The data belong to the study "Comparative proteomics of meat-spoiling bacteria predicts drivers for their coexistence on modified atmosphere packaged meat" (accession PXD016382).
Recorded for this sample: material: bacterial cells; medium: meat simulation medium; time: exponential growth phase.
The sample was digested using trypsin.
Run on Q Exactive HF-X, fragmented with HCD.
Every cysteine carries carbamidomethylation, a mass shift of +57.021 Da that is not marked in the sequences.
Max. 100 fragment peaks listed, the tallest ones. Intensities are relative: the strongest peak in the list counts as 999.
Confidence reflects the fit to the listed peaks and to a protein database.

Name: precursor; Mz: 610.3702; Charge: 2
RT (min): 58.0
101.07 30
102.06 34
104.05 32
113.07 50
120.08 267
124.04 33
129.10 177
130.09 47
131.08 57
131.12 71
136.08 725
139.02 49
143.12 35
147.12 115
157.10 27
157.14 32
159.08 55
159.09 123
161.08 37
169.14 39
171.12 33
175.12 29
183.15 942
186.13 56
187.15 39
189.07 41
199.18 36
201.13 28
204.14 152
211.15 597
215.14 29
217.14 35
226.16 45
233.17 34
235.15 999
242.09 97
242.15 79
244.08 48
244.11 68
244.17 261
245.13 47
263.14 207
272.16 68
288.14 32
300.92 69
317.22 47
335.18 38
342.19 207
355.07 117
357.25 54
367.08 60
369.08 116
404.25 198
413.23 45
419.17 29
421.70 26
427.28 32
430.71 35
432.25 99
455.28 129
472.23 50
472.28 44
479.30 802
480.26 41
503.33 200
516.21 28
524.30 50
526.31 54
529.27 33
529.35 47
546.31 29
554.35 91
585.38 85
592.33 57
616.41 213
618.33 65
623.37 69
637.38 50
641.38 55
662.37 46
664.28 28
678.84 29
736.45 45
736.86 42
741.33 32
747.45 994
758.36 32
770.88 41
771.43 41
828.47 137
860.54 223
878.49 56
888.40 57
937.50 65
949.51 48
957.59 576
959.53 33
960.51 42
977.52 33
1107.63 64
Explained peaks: immonium M (104.05); y1-H2O (129.10); y1-NH3 (130.09); immonium Y (136.08); int(IG-CO) (143.12); y1 (147.12); int(IG) (171.12); int(PI-CO) (183.15); y2-H2O (186.13); int(SI) (201.13); y2 (204.14); int(PI) (211.15); a2 (235.15); b2-H2O (245.13); b2 (263.14); y3 (317.22); b3-H2O (342.19); y4 (404.25); int(PIMI) (455.28); y9^2 (479.30); y5 (503.33); int(PIMIV) (554.35); y6 (616.41); int(PIMIVS) (641.38); y7 (747.45); y8 (860.54); y9 (957.59)
Possible identities: {"YVPIMIVSIGK": "very strong"}
Mods: none | Elemental formula: C58H98N12O14S | From protein: Nitroreductase family protein (RAK27_01515, A0AAW9K0M6) | Species: Carnobacterium maltaromaticum | Precursor neutral mass: 1218.726 Da